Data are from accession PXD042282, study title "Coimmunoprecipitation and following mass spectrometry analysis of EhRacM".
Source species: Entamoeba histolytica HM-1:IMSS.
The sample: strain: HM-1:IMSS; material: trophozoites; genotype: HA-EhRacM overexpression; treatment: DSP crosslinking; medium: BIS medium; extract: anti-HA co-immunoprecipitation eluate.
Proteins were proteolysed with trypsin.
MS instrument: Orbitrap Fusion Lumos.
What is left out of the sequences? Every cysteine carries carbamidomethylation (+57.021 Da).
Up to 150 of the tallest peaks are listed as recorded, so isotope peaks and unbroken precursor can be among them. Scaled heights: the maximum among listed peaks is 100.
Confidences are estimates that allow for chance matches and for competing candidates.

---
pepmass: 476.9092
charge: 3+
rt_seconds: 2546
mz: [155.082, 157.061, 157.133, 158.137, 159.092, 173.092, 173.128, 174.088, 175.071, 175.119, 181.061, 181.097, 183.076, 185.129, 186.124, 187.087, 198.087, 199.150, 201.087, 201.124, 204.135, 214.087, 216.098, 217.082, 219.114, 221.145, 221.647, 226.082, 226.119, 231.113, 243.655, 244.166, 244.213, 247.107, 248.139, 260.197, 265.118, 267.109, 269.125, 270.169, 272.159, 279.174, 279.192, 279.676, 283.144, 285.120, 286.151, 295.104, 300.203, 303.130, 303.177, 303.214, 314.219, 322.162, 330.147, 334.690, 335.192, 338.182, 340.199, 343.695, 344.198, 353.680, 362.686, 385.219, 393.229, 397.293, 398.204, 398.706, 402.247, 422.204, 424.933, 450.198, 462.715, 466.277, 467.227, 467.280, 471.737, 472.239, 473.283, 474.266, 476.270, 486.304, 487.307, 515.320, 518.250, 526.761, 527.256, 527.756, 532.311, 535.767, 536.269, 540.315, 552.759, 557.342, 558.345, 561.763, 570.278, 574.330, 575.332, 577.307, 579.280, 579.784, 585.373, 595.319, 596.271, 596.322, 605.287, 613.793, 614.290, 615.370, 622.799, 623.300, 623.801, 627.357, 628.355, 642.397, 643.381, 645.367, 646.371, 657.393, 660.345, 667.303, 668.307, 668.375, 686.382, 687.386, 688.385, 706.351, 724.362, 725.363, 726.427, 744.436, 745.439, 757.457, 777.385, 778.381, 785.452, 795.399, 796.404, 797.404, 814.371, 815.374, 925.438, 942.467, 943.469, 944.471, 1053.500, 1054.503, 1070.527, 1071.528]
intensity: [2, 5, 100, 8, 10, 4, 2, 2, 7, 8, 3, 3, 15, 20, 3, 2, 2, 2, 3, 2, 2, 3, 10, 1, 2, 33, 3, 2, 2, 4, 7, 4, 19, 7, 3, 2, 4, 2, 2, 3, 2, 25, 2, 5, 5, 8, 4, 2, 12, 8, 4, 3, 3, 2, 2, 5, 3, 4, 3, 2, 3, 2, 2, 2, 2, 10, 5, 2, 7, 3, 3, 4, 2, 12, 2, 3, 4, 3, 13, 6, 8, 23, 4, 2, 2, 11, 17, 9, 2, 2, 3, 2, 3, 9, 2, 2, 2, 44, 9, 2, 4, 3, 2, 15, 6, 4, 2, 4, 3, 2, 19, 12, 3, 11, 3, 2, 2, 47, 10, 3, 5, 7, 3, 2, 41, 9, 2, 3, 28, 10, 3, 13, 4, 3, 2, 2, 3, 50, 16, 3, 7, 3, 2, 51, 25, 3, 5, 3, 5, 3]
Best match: AISSQFAEEYRK (almost certain)
Mods: none | Precursor error: +0.9 ppm | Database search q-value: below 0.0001 | Residues the ladder does not order: A1-I2, R11-K12
Marked peaks: 157.13 (a2), 158.14 (a2 M+1), 185.13 (b2), 244.17 (a3), 272.16 (b3), 285.12 (internal-SSQ-18), 303.13 (internal-SSQ), 303.21 (y2), 353.68 (y5-18^2+), 362.69 (y5^2+), 398.20 (y6^2+), 398.71 (y6^2+ M+1), 450.20 (internal-SSQF), 466.28 (y3), 467.28 (y3 M+1), 471.74 (y7^2+), 472.24 (y7^2+ M+1), 526.76 (y8-18^2+), 527.26 (y8-17^2+), 527.76 (y8-17^2+ M+1), 535.77 (y8^2+), 570.28 (y9-18^2+), 577.31 (y4-18), 579.28 (y9^2+), 579.78 (y9^2+ M+1), 595.32 (y4), 596.32 (y4 M+1), 613.79 (y10-18^2+), 614.29 (y10-18^2+ M+1), 622.80 (y10^2+), 623.30 (y10^2+ M+1), 623.80 (y10^2+ M+2), 706.35 (y5-18), 724.36 (y5), 725.36 (y5 M+1), 777.39 (y6-18), 795.40 (y6), 796.40 (y6 M+1), 797.40 (y6 M+2), 925.44 (y7-17), 942.47 (y7), 943.47 (y7 M+1), 944.47 (y7 M+2), 1053.50 (y8-17), 1054.50 (y8-17 M+1), 1070.53 (y8), 1071.53 (y8 M+1)